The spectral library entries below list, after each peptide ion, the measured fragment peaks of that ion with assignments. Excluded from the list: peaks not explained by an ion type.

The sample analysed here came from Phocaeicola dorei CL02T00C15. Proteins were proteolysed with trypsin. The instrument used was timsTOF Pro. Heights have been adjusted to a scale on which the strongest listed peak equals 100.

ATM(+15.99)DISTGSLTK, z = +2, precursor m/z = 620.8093
376.153 ... 7 [int. M(+15.99)DI]
435.156 ... 26 [b4+]
534.764 ... 19 [y10++]
535.265 ... 21 [y10++ iso1]
553.293 ... 15 [y11-CH4SO++]
585.285 ... 12 [y11++]
588.808 ... 8 [p-CH4SO++]
589.305 ... 10 [p-CH4SO++ iso1]
589.318 ... 7 [y6-NH3+]
606.345 ... 18 [y6+]
611.803 ... 17 [p-H2O++]
612.308 ... 18 [p-H2O++ iso1]
617.250 ... 7 [b6-H2O+]
693.378 ... 100 [y7+]
806.465 ... 13 [y8+]
903.484 ... 10 [y9-H2O+]
921.486 ... 27 [y9+]
1004.522 ... 6 [y10-CH4SO+]
P(correct): 99%

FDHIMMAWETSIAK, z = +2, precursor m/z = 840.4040
400.160 ... 100 [b3+]
485.253 ... 28 [a4+]
513.247 ... 70 [b4+]
519.307 ... 12 [y5+]
644.287 ... 56 [b5+]
648.347 ... 10 [y6+]
709.358 ... 69 [y12++]
766.865 ... 13 [y13++]
775.320 ... 15 [b6+]
831.395 ... 18 [p-H2O++]
831.892 ... 30 [p-NH3++]
834.437 ... 25 [y7+]
846.369 ... 19 [b7+]
905.471 ... 41 [y8+]
1036.511 ... 12 [y9+]
1037.508 ... 15 [y9+ iso1]
1167.558 ... 29 [y10+]
P(correct): 99%